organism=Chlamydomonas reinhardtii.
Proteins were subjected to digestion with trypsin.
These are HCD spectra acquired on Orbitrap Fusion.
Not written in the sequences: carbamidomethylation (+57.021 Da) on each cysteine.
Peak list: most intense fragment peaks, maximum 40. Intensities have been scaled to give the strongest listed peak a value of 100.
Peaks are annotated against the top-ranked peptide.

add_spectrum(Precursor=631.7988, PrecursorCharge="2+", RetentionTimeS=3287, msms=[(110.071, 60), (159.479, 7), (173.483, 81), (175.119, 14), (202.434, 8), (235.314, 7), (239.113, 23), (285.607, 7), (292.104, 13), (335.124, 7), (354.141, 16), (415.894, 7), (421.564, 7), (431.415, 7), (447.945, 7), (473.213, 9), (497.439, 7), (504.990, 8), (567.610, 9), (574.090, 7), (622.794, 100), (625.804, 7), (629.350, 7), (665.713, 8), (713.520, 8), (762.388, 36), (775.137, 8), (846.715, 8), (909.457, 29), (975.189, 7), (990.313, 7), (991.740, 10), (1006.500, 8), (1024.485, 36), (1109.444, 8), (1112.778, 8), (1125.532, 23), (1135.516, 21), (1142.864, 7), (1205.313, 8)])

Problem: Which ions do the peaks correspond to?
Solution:
mz,ion
175.119,y1 +R
762.388,y6
909.457,y7 +F
1024.485,y8 +D
1125.532,y9 +T
239.113,b2 +HT
354.141,b3 +D
622.794,p-H2O^2
110.071,imm(H)

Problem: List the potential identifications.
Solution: HTDFPQFQSR
Match confidence: secure